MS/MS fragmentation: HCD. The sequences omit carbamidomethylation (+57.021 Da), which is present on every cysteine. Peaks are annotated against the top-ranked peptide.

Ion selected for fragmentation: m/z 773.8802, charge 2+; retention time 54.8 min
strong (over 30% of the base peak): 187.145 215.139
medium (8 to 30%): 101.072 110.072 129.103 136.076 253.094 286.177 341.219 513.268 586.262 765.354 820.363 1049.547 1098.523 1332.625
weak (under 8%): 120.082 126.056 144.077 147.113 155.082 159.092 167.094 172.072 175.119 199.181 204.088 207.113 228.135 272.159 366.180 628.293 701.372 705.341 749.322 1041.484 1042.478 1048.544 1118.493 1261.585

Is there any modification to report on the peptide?
The answer is no.

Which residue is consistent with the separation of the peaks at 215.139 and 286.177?
Subtraction gives 71.038, which matches the residue mass of alanine (A) (71.037).

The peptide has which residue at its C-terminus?
V, valine.

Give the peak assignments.
imm. H 110.072, imm. Y 136.076, int. GP 155.082, a2+ 187.145, b2+ 215.139, int. HD 253.094, y3+ 272.159, b3+ 286.177, int. IHD 366.180, y6+ 513.268, y7+ 628.293, y8+ 765.354, y11+ 1098.523, y12+ 1261.585, b13+ 1332.625

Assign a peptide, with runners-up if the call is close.
#1 TIAYGYIHDPSGGPV [0.99]

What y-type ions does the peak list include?
y3, y6, y7, y8, y11 and y12.

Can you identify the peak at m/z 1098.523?
Peak at m/z 1098.523, assigned y11+: the last 11 residues (GYIHDPSGGPV), charge 1+.